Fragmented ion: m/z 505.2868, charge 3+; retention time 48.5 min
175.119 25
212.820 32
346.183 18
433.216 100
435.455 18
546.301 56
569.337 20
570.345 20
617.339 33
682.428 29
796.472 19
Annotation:
- 175.119: y1
- 346.183: y3
- 433.216: y4
- 546.301: y5
- 569.337: b5
- 617.339: y6
- 682.428: b6
- 796.472: b7
Call: VRDVVLNTAISGNR, secure, 99%
Modified residues: none | Formula: C63H112N22O21 | Calculated monoisotopic mass: 1512.8372 Da | Precursor error: +0.9 ppm | Intensity explained: 81% | Bonds covered: 8 of 13 | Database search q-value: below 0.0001 | Observed mass: 1512.839 Da

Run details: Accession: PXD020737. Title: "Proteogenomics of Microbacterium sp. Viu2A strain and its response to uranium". The sample was taken from Microbacterium sp. The peptides result from digestion with trypsin. The data come from Q Exactive HF.